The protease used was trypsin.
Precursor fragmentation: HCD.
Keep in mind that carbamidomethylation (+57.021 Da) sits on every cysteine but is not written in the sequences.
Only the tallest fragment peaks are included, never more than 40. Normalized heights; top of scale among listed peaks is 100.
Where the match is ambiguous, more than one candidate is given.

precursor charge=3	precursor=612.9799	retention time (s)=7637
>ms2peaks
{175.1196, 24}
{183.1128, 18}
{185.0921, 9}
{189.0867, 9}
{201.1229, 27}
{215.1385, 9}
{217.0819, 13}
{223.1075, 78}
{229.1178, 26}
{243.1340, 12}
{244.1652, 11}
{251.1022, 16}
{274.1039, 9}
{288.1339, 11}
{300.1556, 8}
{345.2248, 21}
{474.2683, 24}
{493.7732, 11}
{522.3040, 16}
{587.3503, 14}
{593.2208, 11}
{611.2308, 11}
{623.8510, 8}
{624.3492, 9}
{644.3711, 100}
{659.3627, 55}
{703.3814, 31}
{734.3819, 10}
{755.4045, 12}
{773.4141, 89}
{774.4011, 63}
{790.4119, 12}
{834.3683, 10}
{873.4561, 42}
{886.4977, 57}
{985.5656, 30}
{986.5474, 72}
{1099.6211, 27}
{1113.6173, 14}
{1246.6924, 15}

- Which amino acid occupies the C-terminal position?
  R, that is, arginine.

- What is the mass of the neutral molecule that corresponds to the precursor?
  From (m/z − 1.00728) × 3 we get 1835.918 Da.

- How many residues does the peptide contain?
  17 residues long.

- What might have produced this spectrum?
  SYSADSIQVLEGLEAVR
Probability: 90%

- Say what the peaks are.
  y1+	175.1196
y3+	345.2248
y4+	474.2683
y5+	587.3503
y6+	644.3711
y7+	773.4141
y8+	886.4977
y9+	985.5656
y10+	1113.6173
b2+	251.1022
b6+	611.2308
y7-H2O+	755.4045
b6-H2O+	593.2208
b8-H2O+	834.3683
a2+	223.1075
internal SI-H2O	183.1128
internal SI	201.1229
internal LE-CO	215.1385
internal LE	243.1340
internal SAD	274.1039
internal LEG	300.1556
Likely co-fragmented peptide: LDTTGTFILVDHSIFR [z=3] - b2+ 229.1178, y4+ 522.3040, y5+ 659.3627, y7+ 873.4561, y9+ 1099.6211, y10+ 1246.6924